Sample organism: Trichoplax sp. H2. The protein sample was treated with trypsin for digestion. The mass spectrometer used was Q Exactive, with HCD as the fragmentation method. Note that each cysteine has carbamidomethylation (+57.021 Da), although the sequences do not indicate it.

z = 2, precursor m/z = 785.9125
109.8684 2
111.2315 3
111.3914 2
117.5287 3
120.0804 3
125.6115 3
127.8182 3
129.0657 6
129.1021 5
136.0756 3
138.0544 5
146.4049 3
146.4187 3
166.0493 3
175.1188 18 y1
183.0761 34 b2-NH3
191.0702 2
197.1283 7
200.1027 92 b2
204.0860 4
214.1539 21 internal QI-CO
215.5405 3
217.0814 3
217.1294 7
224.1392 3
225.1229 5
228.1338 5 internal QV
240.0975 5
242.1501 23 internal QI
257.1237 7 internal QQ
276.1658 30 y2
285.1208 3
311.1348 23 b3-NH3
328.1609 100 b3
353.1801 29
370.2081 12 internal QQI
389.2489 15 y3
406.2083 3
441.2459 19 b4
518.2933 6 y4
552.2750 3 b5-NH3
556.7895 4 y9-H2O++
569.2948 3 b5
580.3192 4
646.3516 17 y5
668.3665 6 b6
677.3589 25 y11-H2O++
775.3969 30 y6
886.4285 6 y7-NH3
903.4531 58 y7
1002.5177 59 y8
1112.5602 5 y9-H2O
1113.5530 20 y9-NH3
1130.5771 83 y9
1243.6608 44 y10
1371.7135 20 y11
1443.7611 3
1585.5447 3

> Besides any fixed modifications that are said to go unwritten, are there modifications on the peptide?
No reportable modification.

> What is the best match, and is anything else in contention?
AQQIQVQEQEITR
Assignment confidence: 99%

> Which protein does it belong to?
Band 7 domain-containing protein (TRIADDRAFT_21614, B3RP39, Trichoplax adhaerens), residues 264 to 276.

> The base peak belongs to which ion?
At m/z 328.1609: b3, corresponding to the first 3 residues (AQQ), charge 1+.